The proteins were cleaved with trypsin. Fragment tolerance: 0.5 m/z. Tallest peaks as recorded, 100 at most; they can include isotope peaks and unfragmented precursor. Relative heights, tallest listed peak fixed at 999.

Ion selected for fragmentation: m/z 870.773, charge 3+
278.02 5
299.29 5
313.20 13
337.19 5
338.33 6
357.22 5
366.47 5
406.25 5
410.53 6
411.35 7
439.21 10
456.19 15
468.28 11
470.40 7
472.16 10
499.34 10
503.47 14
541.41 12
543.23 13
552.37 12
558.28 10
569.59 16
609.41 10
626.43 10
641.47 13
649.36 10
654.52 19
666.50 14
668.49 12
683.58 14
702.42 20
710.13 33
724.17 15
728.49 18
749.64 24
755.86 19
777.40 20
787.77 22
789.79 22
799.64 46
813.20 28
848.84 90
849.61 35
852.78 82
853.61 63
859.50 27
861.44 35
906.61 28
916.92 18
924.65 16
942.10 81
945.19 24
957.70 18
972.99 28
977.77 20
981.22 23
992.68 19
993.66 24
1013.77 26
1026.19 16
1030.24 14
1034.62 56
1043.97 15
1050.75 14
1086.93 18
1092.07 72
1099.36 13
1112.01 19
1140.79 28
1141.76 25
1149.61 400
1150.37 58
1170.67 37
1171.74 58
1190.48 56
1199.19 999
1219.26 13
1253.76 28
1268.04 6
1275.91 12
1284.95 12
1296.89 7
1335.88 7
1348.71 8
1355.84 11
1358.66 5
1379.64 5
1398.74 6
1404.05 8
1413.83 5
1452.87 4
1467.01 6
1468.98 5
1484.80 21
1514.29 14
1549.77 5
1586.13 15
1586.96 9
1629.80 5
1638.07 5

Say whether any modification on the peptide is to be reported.
Yes - a heavy SILAC label on K13 and a heavy SILAC label on K24.

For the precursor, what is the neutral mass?
Applying (m/z − 1.00728) × 3 yields 2609.297 Da.

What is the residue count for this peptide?
24 amino acid residues.

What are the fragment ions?
848.84: y15++
906.61: y16++ +D
942.10: y17++ +A
1034.62: y19++ +NA
1149.61: y21++ +DD
1199.19: y22++ +V
1013.77: b10
1140.79: y21-H2O++
1190.48: y22-H2O++

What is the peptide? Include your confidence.
1. NVVDDNAADVYVK[Label:13C(6)15N(2)]LEYQNPGGSVK[Label:13C(6)15N(2)]	confident, 99%

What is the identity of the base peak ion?
The annotation at m/z 1199.19 is y22++, which stands for the last 22 residues (VDDNAADVYVKLEYQNPGGSVK), charge 2+.